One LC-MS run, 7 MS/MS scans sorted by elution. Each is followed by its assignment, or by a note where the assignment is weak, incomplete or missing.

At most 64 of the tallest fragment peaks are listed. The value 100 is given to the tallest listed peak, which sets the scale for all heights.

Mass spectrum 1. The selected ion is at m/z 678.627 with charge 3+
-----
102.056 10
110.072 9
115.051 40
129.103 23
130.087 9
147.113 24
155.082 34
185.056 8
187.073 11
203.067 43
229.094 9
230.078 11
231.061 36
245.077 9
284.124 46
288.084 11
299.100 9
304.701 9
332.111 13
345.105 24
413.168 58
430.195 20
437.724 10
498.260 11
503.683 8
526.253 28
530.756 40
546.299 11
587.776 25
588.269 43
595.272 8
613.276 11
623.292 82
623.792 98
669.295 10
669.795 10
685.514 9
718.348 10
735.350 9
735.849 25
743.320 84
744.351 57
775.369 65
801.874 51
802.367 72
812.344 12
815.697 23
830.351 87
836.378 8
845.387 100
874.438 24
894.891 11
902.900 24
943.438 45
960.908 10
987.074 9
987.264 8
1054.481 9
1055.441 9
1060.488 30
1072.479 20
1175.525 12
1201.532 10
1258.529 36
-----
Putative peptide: GGN[Deamidated]DSDELANGEVGGDRNEK
Estimated confidence: 98%
Monoisotopic mass: 2032.8570 Da
Explained intensity: 48%
Protein: Transport and Golgi organization protein 1 homolog (MIA3, Q5JRA6)
Organism: Homo sapiens
Order not fixed by the main ion series: E7-L8, G11-E12, G15-D16, R17-E19
Assignments: E immonium at 102.056, b(2) at 115.051, y(1)-H2O at 129.103, y(1)-NH3 at 130.087, y(1) at 147.113, b(3) at 230.078, GN[Deamidated]D internal at 288.084, SDE internal at 332.111, b(4) at 345.105, y(8)²⁺ at 437.724, y(10)²⁺ at 530.756, y(4) at 546.299, y(11)²⁺ at 587.776, y(12)²⁺ at 623.292, y(12)²⁺ iso1 at 623.792, y(6) at 718.348, y(14)-H2O²⁺ at 735.350, y(14)-NH3²⁺ at 735.849, y(14)²⁺ at 744.351, y(7) at 775.369, y(15)²⁺ at 801.874, y(16)-H2O²⁺ at 836.378, y(16)²⁺ at 845.387, y(8) at 874.438, y(17)²⁺ at 902.900, y(10) at 1060.488

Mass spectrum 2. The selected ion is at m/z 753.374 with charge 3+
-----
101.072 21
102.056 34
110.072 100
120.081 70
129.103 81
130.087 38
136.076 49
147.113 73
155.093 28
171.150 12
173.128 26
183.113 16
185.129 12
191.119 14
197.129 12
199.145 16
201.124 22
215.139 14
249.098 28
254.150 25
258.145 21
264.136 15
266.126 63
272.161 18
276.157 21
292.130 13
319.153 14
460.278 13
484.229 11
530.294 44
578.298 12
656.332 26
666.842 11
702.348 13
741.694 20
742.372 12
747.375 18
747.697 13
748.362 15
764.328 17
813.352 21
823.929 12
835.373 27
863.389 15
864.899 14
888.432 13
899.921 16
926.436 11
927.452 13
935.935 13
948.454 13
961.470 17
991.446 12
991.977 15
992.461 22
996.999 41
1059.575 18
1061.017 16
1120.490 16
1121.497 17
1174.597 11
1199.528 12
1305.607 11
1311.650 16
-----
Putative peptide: HQAFEAELSAN[Deamidated]QSRIDALEK
Estimated confidence: 99%
Monoisotopic mass: 2257.0975 Da
Explained intensity: 59%
Protein: Spectrin alpha chain, non-erythrocytic 1 (SPTAN1, Q13813)
Organism: Homo sapiens
Order not fixed by the main ion series: E5-E7, S9-A10, Q12-D16, A17-L18
Assignments: Q immonium at 101.072, E immonium at 102.056, H immonium at 110.072, F immonium at 120.081, y(1)-H2O at 129.103, y(1)-NH3 at 130.087, y(1) at 147.113, AL internal at 185.129, b(2)-NH3 at 249.098, y(2)-H2O at 258.145, b(2) at 266.126, y(2) at 276.157, b(3)-H2O at 319.153, y(4) at 460.278, b(4) at 484.229, y(9)²⁺ at 530.294, y(12)²⁺ at 666.842, precursor-H2O³⁺ at 747.375, precursor-NH3³⁺ at 747.697, b(7) at 813.352, b(16)²⁺ at 899.921, b(8) at 926.436, y(17)²⁺ at 961.470, b(18)²⁺ at 991.977, y(18)²⁺ at 996.999, y(9) at 1059.575, y(19)²⁺ at 1061.017, y(10) at 1174.597, b(11) at 1199.528
Probable co-eluting peptide: ISALEQVDDWSNK, charge 2, m/z 752.87; its peaks: b(2) at 201.124, b(3) at 272.161, y(7) at 863.389, y(8) at 991.446, y(9) at 1120.490

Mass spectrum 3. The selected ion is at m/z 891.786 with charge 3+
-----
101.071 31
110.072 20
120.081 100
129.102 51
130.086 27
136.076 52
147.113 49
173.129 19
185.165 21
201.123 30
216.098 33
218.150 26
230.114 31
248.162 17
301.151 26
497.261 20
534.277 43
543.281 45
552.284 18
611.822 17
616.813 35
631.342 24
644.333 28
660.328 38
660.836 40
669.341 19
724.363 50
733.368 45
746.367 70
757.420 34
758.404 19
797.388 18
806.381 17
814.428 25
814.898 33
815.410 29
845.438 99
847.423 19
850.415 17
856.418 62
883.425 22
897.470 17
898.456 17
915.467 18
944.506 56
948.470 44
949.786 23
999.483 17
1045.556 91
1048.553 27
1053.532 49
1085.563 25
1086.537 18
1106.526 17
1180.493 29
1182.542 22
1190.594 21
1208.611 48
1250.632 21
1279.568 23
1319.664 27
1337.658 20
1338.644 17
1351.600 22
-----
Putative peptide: PIHHFLGISTFSQYTVVDENAVAK
Estimated confidence: 90%
Monoisotopic mass: 2672.3599 Da
Explained intensity: 42%
Protein: Alcohol dehydrogenase 1A (ADH1A, P07327)
Organism: Homo sapiens
Order not fixed by the main ion series: P1-Q13, N20-V22
Assignments: Q immonium at 101.071, H immonium at 110.072, F immonium at 120.081, y(1)-H2O at 129.102, y(1)-NH3 at 130.086, Y immonium at 136.076, y(1) at 147.113, y(2)-NH3 at 201.123, SQ internal at 216.098, y(2) at 218.150, y(6) at 631.342, y(12)-NH3²⁺ at 660.328, y(7) at 746.367, y(8) at 845.438, y(9) at 944.506, y(10) at 1045.556, b(19)²⁺ at 1086.537, y(11)-H2O at 1190.594, y(11) at 1208.611

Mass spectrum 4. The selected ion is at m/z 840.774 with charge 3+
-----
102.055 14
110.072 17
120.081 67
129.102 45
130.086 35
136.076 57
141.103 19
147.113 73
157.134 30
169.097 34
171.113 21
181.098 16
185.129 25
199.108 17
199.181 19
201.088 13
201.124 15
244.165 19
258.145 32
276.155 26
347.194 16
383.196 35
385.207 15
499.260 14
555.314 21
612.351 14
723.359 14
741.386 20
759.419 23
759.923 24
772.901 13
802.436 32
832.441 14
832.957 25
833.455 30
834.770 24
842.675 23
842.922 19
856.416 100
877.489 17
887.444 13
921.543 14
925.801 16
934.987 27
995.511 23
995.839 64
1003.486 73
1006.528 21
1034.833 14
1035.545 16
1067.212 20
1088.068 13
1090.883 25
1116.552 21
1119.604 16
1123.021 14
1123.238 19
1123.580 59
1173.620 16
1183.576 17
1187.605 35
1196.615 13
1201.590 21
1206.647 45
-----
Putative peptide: DRQVLEDFPTISLEFRNLAEK
Estimated confidence: 99%
Monoisotopic mass: 2519.3020 Da
Explained intensity: 59%
Protein: Squalene synthase (FDFT1, P37268)
Organism: Homo sapiens
Order not fixed by the main ion series: R2-V4, P9-T10, F15-L18
Assignments: E immonium at 102.055, F immonium at 120.081, y(1)-H2O at 129.102, y(1)-NH3 at 130.086, y(1) at 147.113, LA-CO internal at 157.134, PT-CO internal at 171.113, PT-H2O internal at 181.098, LA internal at 185.129, PT internal at 199.108, AE internal at 201.088, IS internal at 201.124, y(2)-H2O at 258.145, y(2) at 276.155, y(3) at 347.194, b(4) at 499.260, b(5) at 612.351, b(6) at 741.386, y(13)²⁺ at 759.419, y(13)²⁺ iso1 at 759.923, y(20)³⁺ at 802.436, y(14)²⁺ at 832.957, y(14)²⁺ iso1 at 833.455, precursor-H2O³⁺ at 834.770, b(7) at 856.416, y(7) at 877.489, b(15)-NH3²⁺ at 887.444, b(8) at 1003.486, y(8) at 1006.528, y(9) at 1119.604, b(10)-H2O at 1183.576, b(20)²⁺ at 1187.605, b(10) at 1201.590, y(10) at 1206.647

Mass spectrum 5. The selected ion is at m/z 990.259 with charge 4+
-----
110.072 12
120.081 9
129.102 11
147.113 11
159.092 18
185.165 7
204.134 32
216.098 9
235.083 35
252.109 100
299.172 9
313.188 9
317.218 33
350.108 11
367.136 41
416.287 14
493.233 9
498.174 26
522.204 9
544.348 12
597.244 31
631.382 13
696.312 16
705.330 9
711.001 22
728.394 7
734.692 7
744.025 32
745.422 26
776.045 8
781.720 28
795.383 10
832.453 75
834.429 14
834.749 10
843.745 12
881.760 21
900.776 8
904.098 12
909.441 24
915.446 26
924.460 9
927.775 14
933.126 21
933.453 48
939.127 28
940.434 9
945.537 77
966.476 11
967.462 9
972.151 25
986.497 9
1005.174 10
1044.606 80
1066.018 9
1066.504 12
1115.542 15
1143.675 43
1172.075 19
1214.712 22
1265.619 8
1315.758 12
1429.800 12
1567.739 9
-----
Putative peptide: NHDMVVVSPILERDSEHGDVLWNTAVVISNSGAVLGK
Estimated confidence: 99%
Monoisotopic mass: 3957.0054 Da
Explained intensity: 77%
Protein: Beta-ureidopropionase (UPB1, Q9UBR1)
Organism: Homo sapiens
Order not fixed by the main ion series: N1-H2, S8-D19, G32-A33
Assignments: H immonium at 110.072, y(1)-H2O at 129.102, y(1) at 147.113, W immonium at 159.092, y(2) at 204.134, NT internal at 216.098, b(2)-NH3 at 235.083, b(2) at 252.109, y(3) at 317.218, b(3)-NH3 at 350.108, b(3) at 367.136, y(4) at 416.287, b(4) at 498.174, y(6) at 544.348, b(5) at 597.244, y(7) at 631.382, b(6) at 696.312, b(19)³⁺ at 711.001, y(8)-NH3 at 728.394, b(20)³⁺ at 744.025, y(8) at 745.422, b(21)³⁺ at 781.720, b(7) at 795.383, y(9) at 832.453, b(22)³⁺ at 843.745, b(23)³⁺ at 881.760, b(24)³⁺ at 915.446, b(25)³⁺ at 939.127, y(10) at 945.537, b(26)³⁺ at 972.151, b(27)³⁺ at 1005.174, y(11) at 1044.606, b(20)²⁺ at 1115.542, y(12) at 1143.675, b(21)²⁺ at 1172.075, y(13) at 1214.712, y(14) at 1315.758, y(15) at 1429.800

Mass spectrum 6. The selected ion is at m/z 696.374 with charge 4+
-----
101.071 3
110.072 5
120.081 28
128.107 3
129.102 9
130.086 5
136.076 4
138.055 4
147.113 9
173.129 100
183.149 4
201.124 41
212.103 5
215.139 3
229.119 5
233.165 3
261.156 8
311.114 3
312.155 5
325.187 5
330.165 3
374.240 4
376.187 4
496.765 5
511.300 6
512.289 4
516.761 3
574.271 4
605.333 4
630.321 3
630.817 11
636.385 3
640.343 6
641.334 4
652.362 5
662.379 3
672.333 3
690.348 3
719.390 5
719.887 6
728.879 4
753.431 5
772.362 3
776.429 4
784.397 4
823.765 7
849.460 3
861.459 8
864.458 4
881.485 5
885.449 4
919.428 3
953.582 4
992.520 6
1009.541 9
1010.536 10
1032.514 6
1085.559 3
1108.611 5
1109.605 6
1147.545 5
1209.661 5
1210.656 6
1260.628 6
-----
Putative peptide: SLIGVRN[Deamidated]ENTFLDLTVQQIEHLNK
Estimated confidence: 50%
Alternative assignments: SLIGVRNEN[Deamidated]TFLDLTVQQIEHLNK (45%)
Too few site-determining ions to place the modification firmly.
Protein: UTP--glucose-1-phosphate uridylyltransferase (UGP2, Q16851)
Organism: Homo sapiens
Assignments under the best match: Q immonium at 101.071, H immonium at 110.072, F immonium at 120.081, y(1)-H2O at 129.102, y(1)-NH3 at 130.086, y(1) at 147.113, a(2) at 173.129, b(2) at 201.124, LT internal at 215.139, LD internal at 229.119, y(2) at 261.156, DLT-H2O internal at 312.155, DLT internal at 330.165, y(3) at 374.240, FLD internal at 376.187, y(8)-NH3²⁺ at 496.765, y(4) at 511.300, y(10)²⁺ at 605.333, y(5) at 640.343, y(12)²⁺ at 719.390, y(12)²⁺ iso1 at 719.887, y(6) at 753.431, y(21)³⁺ at 823.765, y(14)²⁺ at 849.460, y(22)³⁺ at 861.459, y(7)-NH3 at 864.458, y(7) at 881.485, y(8)-NH3 at 992.520, y(8) at 1009.541, y(8) iso1 at 1010.536, b(10) at 1085.559, y(9) at 1108.611, y(9) iso1 at 1109.605, y(10) at 1209.661, y(10) iso1 at 1210.656

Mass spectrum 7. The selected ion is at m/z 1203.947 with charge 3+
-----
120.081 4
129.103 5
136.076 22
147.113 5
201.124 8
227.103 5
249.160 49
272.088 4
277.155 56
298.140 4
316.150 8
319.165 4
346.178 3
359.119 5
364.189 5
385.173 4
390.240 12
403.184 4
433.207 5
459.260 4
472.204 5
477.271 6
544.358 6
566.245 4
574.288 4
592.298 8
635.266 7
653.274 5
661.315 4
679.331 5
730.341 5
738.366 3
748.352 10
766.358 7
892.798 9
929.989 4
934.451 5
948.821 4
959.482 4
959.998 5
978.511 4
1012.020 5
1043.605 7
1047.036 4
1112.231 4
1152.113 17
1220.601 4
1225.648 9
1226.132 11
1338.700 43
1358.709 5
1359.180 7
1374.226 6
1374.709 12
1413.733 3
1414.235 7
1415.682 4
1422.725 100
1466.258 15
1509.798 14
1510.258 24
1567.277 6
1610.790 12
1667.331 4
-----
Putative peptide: YILSDSSPAPEFPLAYLTSENRDIWAELRQK
Estimated confidence: 99%
Monoisotopic mass: 3608.8151 Da
Explained intensity: 76%
Protein: Carnitine O-palmitoyltransferase 2, mitochondrial (CPT2, P23786)
Organism: Homo sapiens
Order not fixed by the main ion series: Y1-I2, P10-E11, P13-L14, A15-Y16, L17-D23, I24-E27, L28-Q30
Assignments: F immonium at 120.081, y(1)-H2O at 129.103, Y immonium at 136.076, y(1) at 147.113, LS internal at 201.124, PE internal at 227.103, a(2) at 249.160, b(2) at 277.155, APE internal at 298.140, LSD internal at 316.150, b(3) at 390.240, LSDS internal at 403.184, b(4)-H2O at 459.260, b(4) at 477.271, y(4) at 544.358, b(5)-H2O at 574.288, b(5) at 592.298, b(6)-H2O at 661.315, b(6) at 679.331, a(7) at 738.366, b(7)-H2O at 748.352, b(7) at 766.358, y(15)²⁺ at 929.989, b(9) at 934.451, y(8) at 1043.605, y(17)²⁺ at 1047.036, y(19)²⁺ at 1152.113, y(20)²⁺ at 1225.648, y(22)²⁺ at 1338.700, y(23)²⁺ at 1374.226, y(24)-H2O²⁺ at 1413.733, y(24)-NH3²⁺ at 1414.235, y(24)²⁺ at 1422.725, y(25)²⁺ at 1466.258, y(26)²⁺ at 1509.798, y(27)²⁺ at 1567.277, y(28)²⁺ at 1610.790, y(29)²⁺ at 1667.331

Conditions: Organism of origin: Homo sapiens. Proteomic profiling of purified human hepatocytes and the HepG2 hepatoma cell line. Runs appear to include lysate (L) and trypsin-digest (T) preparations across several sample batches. Sample details: method: Q Exactive, LC-MS/MS. The protease here was trypsin. Fragmentation = HCD.